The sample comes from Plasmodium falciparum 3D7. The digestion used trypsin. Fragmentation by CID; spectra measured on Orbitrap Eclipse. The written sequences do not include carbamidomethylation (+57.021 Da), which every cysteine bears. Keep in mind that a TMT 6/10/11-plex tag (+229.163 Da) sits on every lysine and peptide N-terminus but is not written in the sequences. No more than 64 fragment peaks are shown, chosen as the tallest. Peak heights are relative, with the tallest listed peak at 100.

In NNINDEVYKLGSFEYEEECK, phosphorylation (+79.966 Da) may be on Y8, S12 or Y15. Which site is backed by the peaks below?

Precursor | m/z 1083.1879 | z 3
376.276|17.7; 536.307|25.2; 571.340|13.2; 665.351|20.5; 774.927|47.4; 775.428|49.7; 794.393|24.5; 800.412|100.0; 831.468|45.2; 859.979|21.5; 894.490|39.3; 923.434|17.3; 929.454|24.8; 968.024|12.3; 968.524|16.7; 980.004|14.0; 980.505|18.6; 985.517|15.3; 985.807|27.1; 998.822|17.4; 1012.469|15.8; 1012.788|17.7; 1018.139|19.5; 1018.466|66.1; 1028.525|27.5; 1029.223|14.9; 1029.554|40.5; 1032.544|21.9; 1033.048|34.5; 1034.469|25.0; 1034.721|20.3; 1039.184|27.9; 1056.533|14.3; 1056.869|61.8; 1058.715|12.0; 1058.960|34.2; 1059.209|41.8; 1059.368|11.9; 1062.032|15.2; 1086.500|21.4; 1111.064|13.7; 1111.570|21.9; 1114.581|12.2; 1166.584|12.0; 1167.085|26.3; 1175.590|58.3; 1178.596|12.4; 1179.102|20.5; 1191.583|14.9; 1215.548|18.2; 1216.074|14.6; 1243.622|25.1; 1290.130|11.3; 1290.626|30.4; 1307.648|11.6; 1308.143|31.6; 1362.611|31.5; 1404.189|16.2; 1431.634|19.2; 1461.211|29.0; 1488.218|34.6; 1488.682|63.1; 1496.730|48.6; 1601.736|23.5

Ion evidence (y6 at 1086.500 and y8 at 1362.611) fits S12, not Y15. Localization to S12 is in line with b9++ at 774.927, b10++ at 831.468 and b11++ at 859.979; localization to Y8 is not. It is on S12, making the peptide NNINDEVYKLGS(ph)FEYEEECK.

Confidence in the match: 99%
Peak labels:
800.412 → b5
1175.590 → y15-H3PO4++
775.428 → b9++ isotope
774.927 → b9++
831.468 → b10++
894.490 → b12-H3PO4++
1033.048 → b14-H3PO4++ isotope
1308.143 → b18-H3PO4++ isotope
1362.611 → y8
1290.626 → y17-H3PO4++ isotope
1028.525 → b7
536.307 → y2
929.454 → b6
794.393 → y4
1601.736 → y11-H3PO4
1111.570 → y14-H3PO4++ isotope
1032.544 → b14-H3PO4++
859.979 → b11++
1086.500 → y6
665.351 → y3
1179.102 → b16-H3PO4++ isotope
1431.634 → y9-H3PO4
980.505 → y12-H3PO4++ isotope
1215.548 → y7
376.276 → y1
923.434 → y5
968.524 → b13-H3PO4++ isotope
1191.583 → b8
1216.074 → y15-NH3++
980.004 → y12-H3PO4++
1111.064 → y14-H3PO4++
571.340 → b3
1178.596 → b16-H3PO4++
968.024 → b13-H3PO4++
1307.648 → b18-H3PO4++
1290.130 → y17-H3PO4++